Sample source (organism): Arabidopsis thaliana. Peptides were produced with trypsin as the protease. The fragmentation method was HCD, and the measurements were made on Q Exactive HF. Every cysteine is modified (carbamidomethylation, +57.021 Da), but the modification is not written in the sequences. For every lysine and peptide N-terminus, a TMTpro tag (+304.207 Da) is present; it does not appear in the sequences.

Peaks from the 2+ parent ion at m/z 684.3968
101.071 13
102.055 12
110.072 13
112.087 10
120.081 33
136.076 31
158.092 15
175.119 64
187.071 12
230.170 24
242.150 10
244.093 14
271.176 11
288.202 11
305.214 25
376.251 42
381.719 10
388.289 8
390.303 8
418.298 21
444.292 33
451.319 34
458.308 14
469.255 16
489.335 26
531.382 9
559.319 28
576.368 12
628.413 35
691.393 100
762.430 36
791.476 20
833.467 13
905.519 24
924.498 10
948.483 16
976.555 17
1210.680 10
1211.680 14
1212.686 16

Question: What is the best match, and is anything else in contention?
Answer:
#1 LIYDDLVGR [0.99]

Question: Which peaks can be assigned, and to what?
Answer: imm R-NH3 (112.087); imm Y (136.076); y1-NH3 (158.092); y1 (175.119); intact tag (305.214); a1 (390.303); b1 (418.298); y4 (444.292); b2 (531.382); y5 (559.319); b5 (924.498)
Probably co-isolated: ALSDAADQANYGLAVLR/3 at m/z 684.70, with y2 (288.202); y4 (458.308); b2 (489.335); b3 (576.368); y6 (628.413); b4 (691.393); b5 (762.430); y7 (791.476); b6 (833.467); y8 (905.519); y9 (976.555)